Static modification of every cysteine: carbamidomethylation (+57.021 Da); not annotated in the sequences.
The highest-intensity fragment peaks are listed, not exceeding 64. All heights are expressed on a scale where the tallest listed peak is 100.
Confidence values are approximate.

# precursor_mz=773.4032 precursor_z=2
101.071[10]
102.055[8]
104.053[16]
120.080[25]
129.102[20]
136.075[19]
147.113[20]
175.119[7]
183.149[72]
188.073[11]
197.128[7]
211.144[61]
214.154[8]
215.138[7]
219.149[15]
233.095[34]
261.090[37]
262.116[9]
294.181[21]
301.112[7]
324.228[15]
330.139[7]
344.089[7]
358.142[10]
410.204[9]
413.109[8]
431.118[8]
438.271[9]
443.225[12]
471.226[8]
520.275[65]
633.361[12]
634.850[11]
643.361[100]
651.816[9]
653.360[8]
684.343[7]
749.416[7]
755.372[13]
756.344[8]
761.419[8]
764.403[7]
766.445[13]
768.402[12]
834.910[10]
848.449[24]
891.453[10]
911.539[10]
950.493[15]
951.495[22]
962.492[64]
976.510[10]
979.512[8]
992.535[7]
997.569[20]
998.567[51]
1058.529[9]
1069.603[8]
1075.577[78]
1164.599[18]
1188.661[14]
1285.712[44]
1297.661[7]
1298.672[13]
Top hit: MEPIINSQLPEFK
Estimated confidence: toss-up, 50%
Other possibilities: MEPIINSQIPEFK [toss-up, 50%]
Fragment matches (first sequence):
101.07: Q immonium
102.06: E immonium
104.05: M immonium
120.08: F immonium
129.10: y1-H2O
147.11: y1
183.15: int PI-CO
211.14: int PI
233.10: a2
261.09: b2
294.18: y2
324.23: int PII
330.14: int NSQ
358.14: b3
438.27: int PIIN
443.23: int INSQ
471.23: b4
520.28: y4
633.36: y5
634.85: y11-NH3++
643.36: y11++
653.36: int PIINSQ
761.42: y6
764.40: precursor-H2O++
848.45: y7
962.49: y8
1075.58: y9
1188.66: y10
1285.71: y11

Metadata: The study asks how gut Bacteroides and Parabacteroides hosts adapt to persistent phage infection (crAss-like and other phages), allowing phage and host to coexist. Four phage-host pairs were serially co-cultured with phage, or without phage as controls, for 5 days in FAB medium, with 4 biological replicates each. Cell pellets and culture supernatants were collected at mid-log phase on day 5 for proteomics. The digest was prepared with trypsin. The instrument was Orbitrap Exploris 480, and the fragmentation method was HCD.